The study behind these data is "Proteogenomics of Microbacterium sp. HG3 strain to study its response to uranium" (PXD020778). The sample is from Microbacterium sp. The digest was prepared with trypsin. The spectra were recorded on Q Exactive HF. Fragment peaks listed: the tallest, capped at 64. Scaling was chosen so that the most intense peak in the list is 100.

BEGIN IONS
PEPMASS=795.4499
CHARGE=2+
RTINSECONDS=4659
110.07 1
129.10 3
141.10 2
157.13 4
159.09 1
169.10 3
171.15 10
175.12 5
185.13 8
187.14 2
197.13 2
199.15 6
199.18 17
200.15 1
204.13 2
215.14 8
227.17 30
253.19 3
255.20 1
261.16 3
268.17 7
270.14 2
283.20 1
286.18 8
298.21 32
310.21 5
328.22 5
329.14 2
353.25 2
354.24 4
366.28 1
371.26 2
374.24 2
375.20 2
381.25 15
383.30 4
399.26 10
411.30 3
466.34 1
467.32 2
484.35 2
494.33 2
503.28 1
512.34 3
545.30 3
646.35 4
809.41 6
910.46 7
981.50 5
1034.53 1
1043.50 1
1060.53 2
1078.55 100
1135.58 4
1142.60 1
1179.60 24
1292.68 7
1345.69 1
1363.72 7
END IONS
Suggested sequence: LLALTPATYTGIAER (confidence 99%)
PTMs: none
Chemical formula: C72H120N18O22
Peaks accounted for: {"y1": 175.12, "y3": 375.20, "y5": 545.30, "y6": 646.35, "y7": 809.41, "y8": 910.46, "y9": 981.50, "y10": 1078.55, "y11": 1179.60, "y12": 1292.68, "y13": 1363.72, "b2": 227.17, "b3": 298.21, "b4": 411.30, "b5": 512.34, "y10-H2O": 1060.53, "b5-H2O": 494.33, "a2": 199.18, "a4": 383.30, "a5": 484.35, "int(PA-CO)": 141.10, "int(LA-CO)": 157.13, "int(PA)": 169.10, "int(LA)": 185.13, "int(LT-CO)": 187.14, "int(LT-H2O)": 197.13, "int(LT)": 215.14, "int(ALT-H2O)": 268.17, "int(TPA)": 270.14, "int(ALT)": 286.18, "int(LALT)": 399.26}